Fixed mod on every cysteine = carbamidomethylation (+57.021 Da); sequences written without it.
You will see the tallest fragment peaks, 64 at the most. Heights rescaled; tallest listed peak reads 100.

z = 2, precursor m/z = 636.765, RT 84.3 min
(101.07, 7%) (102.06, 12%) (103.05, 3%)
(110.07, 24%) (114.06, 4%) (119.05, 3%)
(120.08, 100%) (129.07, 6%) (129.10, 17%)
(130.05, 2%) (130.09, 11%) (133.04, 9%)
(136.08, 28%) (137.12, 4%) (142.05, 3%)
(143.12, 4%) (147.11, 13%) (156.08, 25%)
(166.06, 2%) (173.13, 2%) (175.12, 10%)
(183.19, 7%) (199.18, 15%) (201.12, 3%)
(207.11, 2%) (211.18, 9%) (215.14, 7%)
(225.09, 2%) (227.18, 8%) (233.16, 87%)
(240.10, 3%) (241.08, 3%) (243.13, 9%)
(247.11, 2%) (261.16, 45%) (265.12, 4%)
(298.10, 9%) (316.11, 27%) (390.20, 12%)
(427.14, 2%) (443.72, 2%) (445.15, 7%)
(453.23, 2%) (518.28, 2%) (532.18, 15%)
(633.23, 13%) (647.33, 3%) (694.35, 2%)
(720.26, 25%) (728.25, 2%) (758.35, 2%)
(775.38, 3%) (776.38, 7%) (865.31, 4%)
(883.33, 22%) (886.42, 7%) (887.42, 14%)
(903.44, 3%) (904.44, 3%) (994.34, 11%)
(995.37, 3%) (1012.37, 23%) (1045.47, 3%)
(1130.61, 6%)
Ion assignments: y1 at 156.08; y2 at 316.11; y3 at 445.15; y4 at 532.18; y5 at 633.23; y6 at 720.26; y7 at 883.33; y8 at 1012.37; b2 at 261.16; b3 at 390.20; y2-H2O at 298.10; y3-H2O at 427.14; y7-H2O at 865.31; a2 at 233.16; LE-CO internal at 215.14; LE internal at 243.13; immonium E at 102.06; immonium H at 110.07; immonium F at 120.08; immonium C(cam) at 133.04; immonium Y at 136.08
Potential peptides:
- FLEYSTSECH (prob. 0.99)
Modifications: only the fixed ones
Chemical formula: C55H77N13O20S
Calculated mass: 1271.5129 Da
Backbone bonds with an ion: 8 of 9

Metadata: The sample analysed here came from Homo sapiens. Recorded for this sample: material: formalin-fixed paraffin-embedded tumor tissue; clinical group: diffuse large B-cell lymphoma; mixed: patient tumor and super-SILAC cell line standard; extract: tryptic peptides, strong anion exchange fractionation. Fragmented using HCD.